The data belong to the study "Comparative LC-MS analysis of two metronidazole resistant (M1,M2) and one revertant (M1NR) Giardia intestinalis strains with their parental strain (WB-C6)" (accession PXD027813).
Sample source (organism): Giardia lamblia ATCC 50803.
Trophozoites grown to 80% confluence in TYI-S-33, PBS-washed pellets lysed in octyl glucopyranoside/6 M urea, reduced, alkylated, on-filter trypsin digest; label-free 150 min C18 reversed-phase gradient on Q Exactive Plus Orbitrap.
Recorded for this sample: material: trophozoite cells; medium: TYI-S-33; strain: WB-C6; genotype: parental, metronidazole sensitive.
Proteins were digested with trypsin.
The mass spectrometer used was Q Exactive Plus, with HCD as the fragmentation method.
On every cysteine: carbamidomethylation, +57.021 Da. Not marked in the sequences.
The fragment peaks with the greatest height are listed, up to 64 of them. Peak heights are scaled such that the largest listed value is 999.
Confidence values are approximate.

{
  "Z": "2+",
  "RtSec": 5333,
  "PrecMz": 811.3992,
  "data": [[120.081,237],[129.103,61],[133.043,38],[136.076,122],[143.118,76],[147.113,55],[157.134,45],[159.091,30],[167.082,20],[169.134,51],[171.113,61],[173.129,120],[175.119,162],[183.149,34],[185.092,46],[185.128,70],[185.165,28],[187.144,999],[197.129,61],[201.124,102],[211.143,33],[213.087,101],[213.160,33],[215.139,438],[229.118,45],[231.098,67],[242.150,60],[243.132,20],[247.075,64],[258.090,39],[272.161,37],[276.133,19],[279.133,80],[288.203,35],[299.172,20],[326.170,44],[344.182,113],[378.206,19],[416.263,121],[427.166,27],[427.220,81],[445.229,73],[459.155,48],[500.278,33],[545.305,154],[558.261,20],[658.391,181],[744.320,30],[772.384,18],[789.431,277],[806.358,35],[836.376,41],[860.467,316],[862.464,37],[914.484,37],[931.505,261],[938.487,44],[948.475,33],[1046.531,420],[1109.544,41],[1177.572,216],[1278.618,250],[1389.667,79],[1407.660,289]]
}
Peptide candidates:
1. TIETMDAAMLEQLR (firm)
Modifications: none
Molecular formula: C67H116N18O24S2
Error: -0.8 ppm
Bonds covered: 12 of 13
Peak assignments:
175.119 → y1
187.144 → a2
197.129 → b2-H2O
213.087 → ET-H2O internal
215.139 → b2
231.098 → ET internal
242.150 → QL internal
243.132 → IE internal
247.075 → MD internal
288.203 → y2
326.170 → b3-H2O
344.182 → b3
416.263 → y3
427.220 → b4-H2O
445.229 → b4
545.305 → y4
558.261 → b5-H2O
658.391 → y5
744.320 → b7-H2O
789.431 → y6
860.467 → y7
914.484 → y8-NH3
931.505 → y8
1046.531 → y9
1177.572 → y10
1278.618 → y11
1407.660 → y12